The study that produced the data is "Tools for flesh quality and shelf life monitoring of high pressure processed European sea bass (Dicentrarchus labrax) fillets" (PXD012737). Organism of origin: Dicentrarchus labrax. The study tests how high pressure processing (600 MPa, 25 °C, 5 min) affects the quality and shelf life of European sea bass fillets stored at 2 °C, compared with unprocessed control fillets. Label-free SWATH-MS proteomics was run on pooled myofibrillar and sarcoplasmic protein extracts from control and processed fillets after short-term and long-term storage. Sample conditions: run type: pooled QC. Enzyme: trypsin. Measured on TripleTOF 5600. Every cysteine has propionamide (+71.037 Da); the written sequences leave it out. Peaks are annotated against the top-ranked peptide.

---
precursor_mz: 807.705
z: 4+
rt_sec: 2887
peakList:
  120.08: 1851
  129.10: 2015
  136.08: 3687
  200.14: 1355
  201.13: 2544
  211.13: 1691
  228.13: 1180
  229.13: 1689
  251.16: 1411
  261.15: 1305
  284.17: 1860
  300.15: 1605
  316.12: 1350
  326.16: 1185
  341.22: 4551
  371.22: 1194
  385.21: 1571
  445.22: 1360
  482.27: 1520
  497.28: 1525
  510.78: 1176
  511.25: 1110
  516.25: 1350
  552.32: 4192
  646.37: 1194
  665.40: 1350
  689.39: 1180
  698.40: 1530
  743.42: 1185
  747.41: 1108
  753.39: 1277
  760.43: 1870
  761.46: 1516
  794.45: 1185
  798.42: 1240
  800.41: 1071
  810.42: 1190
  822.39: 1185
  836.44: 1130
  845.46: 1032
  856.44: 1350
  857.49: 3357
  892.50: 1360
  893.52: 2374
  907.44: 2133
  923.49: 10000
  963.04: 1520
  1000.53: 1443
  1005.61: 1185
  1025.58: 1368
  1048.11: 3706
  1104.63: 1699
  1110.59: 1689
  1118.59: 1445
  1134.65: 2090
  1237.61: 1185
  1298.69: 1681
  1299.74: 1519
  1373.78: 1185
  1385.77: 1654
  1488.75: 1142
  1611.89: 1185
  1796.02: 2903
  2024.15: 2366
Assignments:
* 923.49 = b8
* 341.22 = y3
* 552.32 = y5
* 1048.11 = y19²⁺
* 1796.02 = y16
* 893.52 = y8
* 2024.15 = y18
* 129.10 = y1-H2O
* 760.43 = b7
* 1104.63 = y20²⁺
* 1298.69 = y11
* 963.04 = y17²⁺
* 761.46 = y7-NH3
* 445.22 = b4-H2O
* 665.40 = y6
* 743.42 = b7-NH3
* 1611.89 = y14
* 228.13 = y4²⁺
* 689.39 = b6
* 510.78 = b9²⁺
Hits: {"YNGKLIAYPIAVEALSLIYNKDLLPNPPK": "high, 99%"}
Elemental formula: C153H243N35O41
Monoisotopic mass: 3226.8006 Da
Backbone bonds with an ion: 15 of 28
Observed mass: 3226.791 Da
Order taken from the database: Y1-I6, A14-L15, S16-I18, Y19-K21, D22-L23, P27-K29